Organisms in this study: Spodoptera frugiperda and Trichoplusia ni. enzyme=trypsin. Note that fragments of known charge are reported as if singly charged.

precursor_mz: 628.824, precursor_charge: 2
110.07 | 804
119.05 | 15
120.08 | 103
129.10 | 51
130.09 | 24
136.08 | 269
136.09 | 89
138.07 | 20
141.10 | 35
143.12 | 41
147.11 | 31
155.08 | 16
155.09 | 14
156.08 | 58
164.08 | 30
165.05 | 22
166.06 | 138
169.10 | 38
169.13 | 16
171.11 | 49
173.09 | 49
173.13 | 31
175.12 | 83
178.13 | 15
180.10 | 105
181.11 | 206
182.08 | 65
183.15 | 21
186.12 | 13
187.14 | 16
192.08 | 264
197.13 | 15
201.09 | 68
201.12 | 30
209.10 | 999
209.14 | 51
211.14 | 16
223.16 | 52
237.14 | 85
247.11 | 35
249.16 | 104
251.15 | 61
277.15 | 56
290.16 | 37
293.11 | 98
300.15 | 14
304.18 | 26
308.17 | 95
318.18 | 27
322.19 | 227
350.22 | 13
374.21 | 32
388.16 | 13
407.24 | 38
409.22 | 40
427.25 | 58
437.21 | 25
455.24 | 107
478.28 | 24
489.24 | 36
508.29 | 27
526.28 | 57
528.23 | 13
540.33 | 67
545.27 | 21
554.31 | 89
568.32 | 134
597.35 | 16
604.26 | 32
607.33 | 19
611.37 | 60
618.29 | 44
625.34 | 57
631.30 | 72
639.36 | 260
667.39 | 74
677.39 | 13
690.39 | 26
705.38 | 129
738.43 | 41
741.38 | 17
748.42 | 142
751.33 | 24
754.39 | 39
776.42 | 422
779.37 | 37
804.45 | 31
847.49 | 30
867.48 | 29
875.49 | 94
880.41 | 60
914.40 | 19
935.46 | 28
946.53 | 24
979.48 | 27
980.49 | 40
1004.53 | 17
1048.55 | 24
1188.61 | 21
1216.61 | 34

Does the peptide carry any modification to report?
None to report.

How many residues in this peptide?
The peptide has 11 residues.

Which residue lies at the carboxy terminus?
The residue is tyrosine (Y).

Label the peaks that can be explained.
{"182.08": "y1 +Y", "618.29": "y5", "935.46": "y8 +FGL", "1048.55": "y9 +I", "209.10": "b2 +AH", "322.19": "b3 +I", "526.28": "b5 +FG", "639.36": "b6 +L", "776.42": "b7 +H", "875.49": "b8 +V", "946.53": "b9 +A", "293.11": "y2-H2O", "304.18": "b3-H2O", "181.11": "a2", "611.37": "a6", "748.42": "a7", "847.49": "a8", "143.12": "internal-GL-CO", "171.11": "internal-GL", "173.09": "internal-AE-CO", "201.09": "internal-AE", "209.14": "internal-HV-CO", "223.16": "internal-HI-CO", "237.14": "internal-HV", "251.15": "internal-HI", "300.15": "internal-VAE", "308.17": "internal-GLH", "318.18": "internal-IFG", "350.22": "internal-LHV", "407.24": "internal-GLHV", "437.21": "internal-HVAE", "455.24": "internal-HIFG", "110.07": "H immonium", "120.08": "F immonium", "136.08": "Y immonium"}

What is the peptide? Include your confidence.
AHIFGLHVAEY
Confidence in the match: 0.99

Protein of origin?
Large ribosomal subunit protein uL18 (LOC118262797, A0A2H1W0H4, Spodoptera frugiperda), residues 197 to 207; the same sequence is also encoded elsewhere (other genes: 1).

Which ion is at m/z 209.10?
At m/z 209.10 the ion is b2, which denotes the first 2 residues (AH), charge 1+.

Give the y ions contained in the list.
y1, y5, y8 and y9.